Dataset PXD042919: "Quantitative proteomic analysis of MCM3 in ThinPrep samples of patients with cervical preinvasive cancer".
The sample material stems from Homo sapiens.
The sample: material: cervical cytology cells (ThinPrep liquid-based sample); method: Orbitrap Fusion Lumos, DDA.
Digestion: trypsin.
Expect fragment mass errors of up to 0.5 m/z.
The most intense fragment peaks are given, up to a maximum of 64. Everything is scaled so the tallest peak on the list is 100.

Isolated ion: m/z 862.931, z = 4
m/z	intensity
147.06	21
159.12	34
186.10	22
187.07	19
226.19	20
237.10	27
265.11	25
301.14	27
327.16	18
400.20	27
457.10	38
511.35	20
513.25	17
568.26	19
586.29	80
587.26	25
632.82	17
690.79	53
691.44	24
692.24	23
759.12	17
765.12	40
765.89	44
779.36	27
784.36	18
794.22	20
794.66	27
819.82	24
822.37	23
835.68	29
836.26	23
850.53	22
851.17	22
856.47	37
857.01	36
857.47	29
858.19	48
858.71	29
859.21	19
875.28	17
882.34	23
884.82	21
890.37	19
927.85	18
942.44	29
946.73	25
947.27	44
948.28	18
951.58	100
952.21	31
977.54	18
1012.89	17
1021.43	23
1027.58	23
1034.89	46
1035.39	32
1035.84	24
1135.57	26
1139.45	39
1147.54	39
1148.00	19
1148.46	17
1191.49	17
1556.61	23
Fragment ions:
m/z 147.06: y1 +K
m/z 586.29: y5
m/z 1021.43: y8 +C[Carbamidomethyl]FK
m/z 511.35: y8++
m/z 1135.57: y9 +N
m/z 632.82: y10++ +E
m/z 1556.61: y12 +YE
m/z 835.68: y13++ +I
m/z 884.82: y14++ +V
m/z 942.44: y15++ +N
m/z 1034.89: y16++ +W
m/z 856.47: y20+++
m/z 265.11: b2 +YT
m/z 882.34: b8
m/z 1139.45: b10 +AW
m/z 784.36: b13++ +KIW
m/z 890.37: b15++ +NV
m/z 947.27: b16++ +I
m/z 237.10: a2
m/z 568.26: y5-H2O or y9++
m/z 690.79: b12++ or y16+++
m/z 858.71: p-H2O++++
m/z 159.12: imm W
m/z 587.26: y5 M+1
Best match: YTGYKGPDAWKIWNVIYEENC[Carbamidomethyl]FKPQTIK
Chance of being right: 0.90
Modified residues: carbamidomethylation on C21
Theoretical neutral mass: 3447.6962 Da
Matched intensity: 40%
Bonds covered: 13 of 27
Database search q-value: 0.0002
From protein: ERO1-like protein alpha (ERO1A, Q96HE7)
Taxon: Homo sapiens
Measured neutral mass: 3447.695 Da
Order not shown by the fragments: Y1-T2, G3-D8, A9-W10, K11-I12, Y17-E18, C21-K23, P24-I27